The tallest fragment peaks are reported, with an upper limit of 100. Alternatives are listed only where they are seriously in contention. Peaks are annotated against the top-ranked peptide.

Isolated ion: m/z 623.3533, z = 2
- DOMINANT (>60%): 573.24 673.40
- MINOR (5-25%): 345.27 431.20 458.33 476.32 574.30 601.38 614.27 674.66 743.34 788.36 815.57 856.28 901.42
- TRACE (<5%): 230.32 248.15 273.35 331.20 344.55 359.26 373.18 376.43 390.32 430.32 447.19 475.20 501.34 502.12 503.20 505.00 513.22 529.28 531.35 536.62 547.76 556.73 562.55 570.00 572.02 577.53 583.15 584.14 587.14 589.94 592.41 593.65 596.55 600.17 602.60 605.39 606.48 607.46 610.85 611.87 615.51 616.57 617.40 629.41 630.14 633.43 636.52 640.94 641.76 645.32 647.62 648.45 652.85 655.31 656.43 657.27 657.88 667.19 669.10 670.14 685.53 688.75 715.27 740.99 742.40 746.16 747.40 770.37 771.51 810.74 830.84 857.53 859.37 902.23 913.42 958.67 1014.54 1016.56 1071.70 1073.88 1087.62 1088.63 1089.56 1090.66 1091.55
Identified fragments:
345.27 → y3 +GLR
673.40 → y6 +AEQ
573.24 → b3 +[TMT6plex]-LTE
901.42 → b6 +AEQ
1071.70 → b8 +GL
614.27 → prec-18(2+)
574.30 → b3 13C
902.23 → b6 13C
First choice: [TMT6plex]-LTEAEQGLR, moderate

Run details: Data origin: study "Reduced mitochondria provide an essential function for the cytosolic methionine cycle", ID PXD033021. Sample from Paratrimastix pyriformis. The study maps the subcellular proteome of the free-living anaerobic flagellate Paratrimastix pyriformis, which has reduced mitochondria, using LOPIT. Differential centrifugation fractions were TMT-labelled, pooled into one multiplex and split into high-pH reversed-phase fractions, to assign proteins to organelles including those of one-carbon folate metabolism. Recorded for this sample: material: cells; tmt channels: differential centrifugation subcellular fractions (LOPIT). The protease here was trypsin. The fragmentation method was CID, and the measurements were made on Orbitrap Fusion. MS2 resolution: low (0.5 m/z tolerance).